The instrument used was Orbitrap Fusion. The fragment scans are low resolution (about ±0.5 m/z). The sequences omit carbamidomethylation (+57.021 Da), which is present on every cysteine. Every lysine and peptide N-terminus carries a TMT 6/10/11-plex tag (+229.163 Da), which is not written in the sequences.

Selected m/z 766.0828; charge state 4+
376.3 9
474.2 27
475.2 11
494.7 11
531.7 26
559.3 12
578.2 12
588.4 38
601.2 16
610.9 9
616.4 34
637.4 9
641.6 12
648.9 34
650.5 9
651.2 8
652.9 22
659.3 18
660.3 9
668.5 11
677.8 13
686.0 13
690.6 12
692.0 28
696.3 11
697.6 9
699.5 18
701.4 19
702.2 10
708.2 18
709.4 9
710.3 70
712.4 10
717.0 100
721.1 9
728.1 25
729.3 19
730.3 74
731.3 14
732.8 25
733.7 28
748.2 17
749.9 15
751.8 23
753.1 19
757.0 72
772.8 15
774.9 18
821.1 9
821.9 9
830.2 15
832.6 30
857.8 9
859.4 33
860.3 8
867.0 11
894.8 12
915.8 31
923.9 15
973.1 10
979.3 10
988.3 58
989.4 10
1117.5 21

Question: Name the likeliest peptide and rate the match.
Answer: ELEEEEENS[+79.9663]DEDELDSHTM[+15.9949]VK [almost certain, 99%]

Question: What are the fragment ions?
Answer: {"y1": 376.3, "y10^3 or y6^2": 474.2, "y8^2": 588.4, "b3": 601.2, "b8^2 or y14-98^3": 616.4, "y14^3": 648.9, "y10^2": 710.3, "b4-18": 712.4, "b4": 730.3, "b4 M+1": 731.3, "b10^2": 757.0, "b11-98^2": 772.8, "y11^2": 774.9, "y12^2": 832.6, "b5": 859.4, "y13-98^2": 867.0, "b13-98^2": 894.8, "y13^2": 915.8, "y14^2": 973.1, "b6": 988.3, "b6 M+1": 989.4, "b7": 1117.5}

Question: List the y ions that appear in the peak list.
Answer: y1, y8, y10, y11, y12, y13 and y14.

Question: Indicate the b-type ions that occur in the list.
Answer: b3, b4, b5, b6, b7 and b10.

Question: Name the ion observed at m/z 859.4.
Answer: The signal at m/z 859.4 corresponds to b5, namely the first 5 residues (ELEEE), charge 1+.